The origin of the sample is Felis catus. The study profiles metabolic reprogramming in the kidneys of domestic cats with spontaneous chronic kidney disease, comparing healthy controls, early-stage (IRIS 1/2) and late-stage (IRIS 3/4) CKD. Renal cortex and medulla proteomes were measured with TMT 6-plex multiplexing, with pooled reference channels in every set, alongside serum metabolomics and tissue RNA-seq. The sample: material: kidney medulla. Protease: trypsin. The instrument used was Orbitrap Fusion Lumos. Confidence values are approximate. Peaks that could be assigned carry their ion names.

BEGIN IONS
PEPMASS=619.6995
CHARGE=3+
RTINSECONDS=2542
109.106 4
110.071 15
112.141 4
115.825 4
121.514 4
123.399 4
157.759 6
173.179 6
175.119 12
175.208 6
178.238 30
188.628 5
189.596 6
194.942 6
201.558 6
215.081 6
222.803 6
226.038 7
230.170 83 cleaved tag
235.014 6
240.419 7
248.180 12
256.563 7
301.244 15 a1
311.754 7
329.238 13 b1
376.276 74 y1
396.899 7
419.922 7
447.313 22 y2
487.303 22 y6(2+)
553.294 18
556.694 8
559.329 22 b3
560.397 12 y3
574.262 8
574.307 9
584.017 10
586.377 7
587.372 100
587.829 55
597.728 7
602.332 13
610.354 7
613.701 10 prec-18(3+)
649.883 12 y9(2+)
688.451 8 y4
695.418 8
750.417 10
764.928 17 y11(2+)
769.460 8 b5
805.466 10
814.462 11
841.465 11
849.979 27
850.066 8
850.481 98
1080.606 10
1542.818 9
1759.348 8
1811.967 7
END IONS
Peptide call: (tmt)-VTEPLDREQIAK(tmt) - very strong, 99%
Modifications: a TMT 6/10/11-plex tag on the N-terminus and a TMT 6/10/11-plex tag on K12
Chemical formula: C76[13C]8H143N19[15N]2O25
Share of listed intensity explained: 33%
Bonds covered: 8 of 11
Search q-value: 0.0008
Protein match: Cadherin-1 (CDH1, A0ABI7W4I5)
Position in protein: 193-204
Protein's organism: Felis catus
Precursor neutral mass: 1856.077 Da